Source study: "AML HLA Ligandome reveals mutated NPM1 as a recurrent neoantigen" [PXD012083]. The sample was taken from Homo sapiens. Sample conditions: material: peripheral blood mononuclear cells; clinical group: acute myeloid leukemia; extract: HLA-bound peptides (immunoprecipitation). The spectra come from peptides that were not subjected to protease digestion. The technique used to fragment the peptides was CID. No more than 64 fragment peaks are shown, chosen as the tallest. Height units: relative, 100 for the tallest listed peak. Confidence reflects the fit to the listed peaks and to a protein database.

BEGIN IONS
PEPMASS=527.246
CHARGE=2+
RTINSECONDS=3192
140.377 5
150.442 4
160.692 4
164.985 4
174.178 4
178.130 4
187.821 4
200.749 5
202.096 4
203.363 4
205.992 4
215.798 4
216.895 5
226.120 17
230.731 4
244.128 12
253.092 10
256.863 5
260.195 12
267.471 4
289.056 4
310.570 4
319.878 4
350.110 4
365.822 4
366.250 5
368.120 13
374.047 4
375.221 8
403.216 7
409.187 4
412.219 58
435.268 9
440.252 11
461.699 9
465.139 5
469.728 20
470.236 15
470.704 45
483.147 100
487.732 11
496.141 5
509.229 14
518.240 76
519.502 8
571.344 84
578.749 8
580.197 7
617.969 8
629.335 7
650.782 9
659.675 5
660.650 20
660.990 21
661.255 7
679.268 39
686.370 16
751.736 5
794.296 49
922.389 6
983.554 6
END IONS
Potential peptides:
1) DDHDPVDKI, 99%
Modifications: none; Formula: C44H68N12O18; Explained intensity: 64%; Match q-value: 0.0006; Source protein: Heterogeneous nuclear ribonucleoproteins A2/B1 (HNRNPA2B1, P22626); Residues: 161-169; Taxon: Homo sapiens; Measured neutral mass: 1052.477 Da
Fragment ions:
mz,ion
244.128,internal-DK
253.092,internal-DH
260.195,y2
350.110,b3-H2O
368.120,b3
375.221,y3
403.216,y7-H2O++
412.219,y7++
440.252,internal-PVDK
461.699,b8++
465.139,b4-H2O
469.728,y8++
483.147,b4
518.240,precursor-H2O++
571.344,y5
580.197,b5
661.255,b6-H2O
679.268,b6
686.370,y6
794.296,b7
922.389,b8